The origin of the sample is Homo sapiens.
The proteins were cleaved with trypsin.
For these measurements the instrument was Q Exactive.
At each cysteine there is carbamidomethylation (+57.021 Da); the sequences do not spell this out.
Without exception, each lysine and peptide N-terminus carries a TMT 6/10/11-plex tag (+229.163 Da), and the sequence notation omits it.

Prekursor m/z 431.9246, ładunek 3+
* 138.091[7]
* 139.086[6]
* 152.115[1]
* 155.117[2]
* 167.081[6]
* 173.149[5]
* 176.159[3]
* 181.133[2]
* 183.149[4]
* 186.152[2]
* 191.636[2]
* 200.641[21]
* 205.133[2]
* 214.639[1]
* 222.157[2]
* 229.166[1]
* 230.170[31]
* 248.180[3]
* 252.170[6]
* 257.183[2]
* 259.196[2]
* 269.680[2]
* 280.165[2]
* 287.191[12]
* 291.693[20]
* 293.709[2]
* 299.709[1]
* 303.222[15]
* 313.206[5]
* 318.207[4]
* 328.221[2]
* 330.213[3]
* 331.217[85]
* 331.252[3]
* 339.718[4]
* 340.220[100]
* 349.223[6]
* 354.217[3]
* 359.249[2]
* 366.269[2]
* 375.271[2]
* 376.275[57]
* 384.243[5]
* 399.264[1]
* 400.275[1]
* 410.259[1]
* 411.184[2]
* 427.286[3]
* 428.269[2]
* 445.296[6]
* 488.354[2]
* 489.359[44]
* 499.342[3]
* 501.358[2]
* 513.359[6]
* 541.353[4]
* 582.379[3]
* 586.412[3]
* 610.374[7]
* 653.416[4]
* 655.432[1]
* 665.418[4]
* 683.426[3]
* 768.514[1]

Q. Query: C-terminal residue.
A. K, lysine.

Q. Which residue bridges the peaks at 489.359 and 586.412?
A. gap=97.053; residue=proline (P); residue mass=97.053

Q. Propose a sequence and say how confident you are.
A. TPIS[+79.9663]PLK (confidence 0.95)

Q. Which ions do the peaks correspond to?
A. 331.217 -> b1+ | 376.275 -> y1+ | 489.359 -> y2+ | 230.170 -> tag ion | 303.222 -> a1+ | 610.374 -> b4-H3PO4+ | 513.359 -> a3+ | 541.353 -> b3+ | 586.412 -> y3+ | 293.709 -> y3++ | 328.221 -> y4-H3PO4++ | 359.249 -> y1-NH3+ | 428.269 -> b2+ | 410.259 -> b2-H2O+ | 400.275 -> a2+ | 399.264 -> precursor-H3PO4+++ | 655.432 -> y4-H3PO4+ | 768.514 -> y5-H3PO4+